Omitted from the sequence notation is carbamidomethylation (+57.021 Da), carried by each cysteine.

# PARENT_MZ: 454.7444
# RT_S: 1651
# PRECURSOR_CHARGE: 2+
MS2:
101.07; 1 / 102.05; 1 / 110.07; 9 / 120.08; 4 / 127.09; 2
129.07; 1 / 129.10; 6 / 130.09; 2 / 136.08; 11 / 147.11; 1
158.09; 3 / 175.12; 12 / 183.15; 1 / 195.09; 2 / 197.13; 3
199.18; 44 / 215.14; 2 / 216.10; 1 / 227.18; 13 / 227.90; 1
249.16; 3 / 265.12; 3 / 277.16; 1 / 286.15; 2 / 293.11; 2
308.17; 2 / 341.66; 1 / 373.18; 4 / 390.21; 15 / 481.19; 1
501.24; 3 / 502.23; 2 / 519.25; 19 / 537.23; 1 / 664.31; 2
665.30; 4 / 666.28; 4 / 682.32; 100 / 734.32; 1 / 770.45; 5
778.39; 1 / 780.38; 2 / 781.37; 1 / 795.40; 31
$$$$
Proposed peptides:
  ILYESQR | 99%
Formula: C40H65N11O13 | Error: -2.3 ppm | Intensity explained: 83% | Bond coverage: 5 of 6 | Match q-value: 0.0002 | Source protein: 2-oxoisovalerate dehydrogenase subunit alpha, mitochondrial (BCKDHA, P12694) | Organism: Homo sapiens | Observed mass: 907.474 Da
Fragment annotation: 101.07 is immonium Q; 102.05 is immonium E; 136.08 is immonium Y; 158.09 is y1-NH3; 175.12 is y1; 199.18 is a2; 216.10 is int SQ; 227.18 is b2; 249.16 is int LY-CO; 265.12 is int YE-CO; 277.16 is int LY; 286.15 is y2-NH3; 293.11 is int YE; 341.66 is y5^2; 373.18 is y3-NH3; 390.21 is y3; 501.24 is y4-H2O; 502.23 is y4-NH3; 519.25 is y4; 664.31 is y5-H2O; 682.32 is y5; 795.40 is y6

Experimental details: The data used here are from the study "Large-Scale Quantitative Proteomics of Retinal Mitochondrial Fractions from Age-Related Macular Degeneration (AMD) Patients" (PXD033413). The sample comes from Homo sapiens. Recorded for this sample: material: retinal pigment epithelium, organelle-enriched fraction; clinical group: early AMD (Minnesota Grading System stage 2). Proteins were subjected to digestion with trypsin. The experiment used Orbitrap Fusion Lumos as its mass spectrometer.